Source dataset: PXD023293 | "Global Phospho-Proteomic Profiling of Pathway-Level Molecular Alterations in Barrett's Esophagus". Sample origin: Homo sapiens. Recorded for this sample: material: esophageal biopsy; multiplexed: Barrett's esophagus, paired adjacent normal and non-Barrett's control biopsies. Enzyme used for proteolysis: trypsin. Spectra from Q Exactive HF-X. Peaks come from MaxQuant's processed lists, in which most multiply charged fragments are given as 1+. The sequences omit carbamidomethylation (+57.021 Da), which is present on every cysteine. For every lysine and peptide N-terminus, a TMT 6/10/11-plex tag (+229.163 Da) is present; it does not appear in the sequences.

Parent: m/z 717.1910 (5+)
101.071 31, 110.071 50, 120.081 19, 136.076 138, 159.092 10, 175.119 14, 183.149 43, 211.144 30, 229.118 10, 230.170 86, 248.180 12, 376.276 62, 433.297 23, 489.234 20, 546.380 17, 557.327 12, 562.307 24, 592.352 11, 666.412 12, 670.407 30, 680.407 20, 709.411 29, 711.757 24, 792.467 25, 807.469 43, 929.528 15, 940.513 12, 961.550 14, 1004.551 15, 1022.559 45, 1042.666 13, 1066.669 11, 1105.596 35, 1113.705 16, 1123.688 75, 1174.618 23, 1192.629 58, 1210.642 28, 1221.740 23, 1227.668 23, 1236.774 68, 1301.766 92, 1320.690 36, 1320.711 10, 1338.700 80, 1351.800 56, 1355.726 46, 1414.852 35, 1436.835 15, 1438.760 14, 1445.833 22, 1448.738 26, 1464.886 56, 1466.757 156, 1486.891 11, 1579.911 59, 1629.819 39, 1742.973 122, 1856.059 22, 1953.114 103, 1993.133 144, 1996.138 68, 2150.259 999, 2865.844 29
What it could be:
1. AQQIHSQTSQQYPLYDLDLGKFGEK (99%)
PTMs: only the fixed ones
Precursor error: +1.4 ppm
Intensity explained: 49%
Cleavages seen: 19 of 24
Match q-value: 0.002
Source protein: Desmoplakin (DSP, P15924)
Taxon: Homo sapiens
Order taken from the database: A1-Q3, S6-Q7, F22-E24
Peaks accounted for:
ion	m/z
b11	1466.757
Y immonium	136.076
y11	1742.973
y13	1953.114
tag ion	230.170
b10	1338.700
y6	1123.688
y7	1236.774
y1	376.276
y10	1579.911
b9-18	1192.629
y9	1464.886
y8	1351.800
H immonium	110.071
b7	1022.559
b5	807.469
PL-28 internal	183.149
b12	1629.819
b10-18	1320.690
b8-18	1105.596
Q immonium	101.071
b4	670.407
PL internal	211.144
y4	709.411
b9	1210.642
b11-18	1448.738
b8(2+)	562.307
y12	1856.059
PLYD internal	489.234
F immonium	120.081
b7-18	1004.551
a11	1438.760
b3	557.327
y5	1066.669
DL internal	229.118